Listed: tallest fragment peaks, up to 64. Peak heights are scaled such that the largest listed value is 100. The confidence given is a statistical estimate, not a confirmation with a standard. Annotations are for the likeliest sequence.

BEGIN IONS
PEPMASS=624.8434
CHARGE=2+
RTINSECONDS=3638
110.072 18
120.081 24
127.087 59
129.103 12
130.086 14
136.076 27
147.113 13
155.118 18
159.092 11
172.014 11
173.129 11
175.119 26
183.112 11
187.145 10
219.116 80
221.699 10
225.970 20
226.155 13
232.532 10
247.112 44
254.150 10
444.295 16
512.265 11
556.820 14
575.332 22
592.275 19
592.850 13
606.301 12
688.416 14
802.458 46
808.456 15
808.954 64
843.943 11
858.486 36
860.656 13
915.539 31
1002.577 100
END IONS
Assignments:
* 1002.577 = y9
* 219.116 = a2
* 802.458 = y7
* 247.112 = b2
* 915.539 = y8
* 175.119 = y1
* 575.332 = y5
* 444.295 = y4
* 688.416 = y6
* 183.112 = b2-CH4SO
Match: M[Oxidation]VSINLMGVIR (very strong)
Formula: C53H97N15O15S2
Share of listed intensity explained: 44%
Backbone bonds with an ion: 7 of 10
Source protein: 15-hydroxyprostaglandin dehydrogenase [NAD(+)] (zgc:56585, A0A2U9B7U9)
Protein positions: 103-113
Taxon: Scophthalmus maximus

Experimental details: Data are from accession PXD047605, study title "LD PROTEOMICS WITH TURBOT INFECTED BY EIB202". The sample comes from Scophthalmus maximus. Digestion was done with trypsin. Peptides were fragmented with HCD and the spectra were recorded on Q Exactive HF.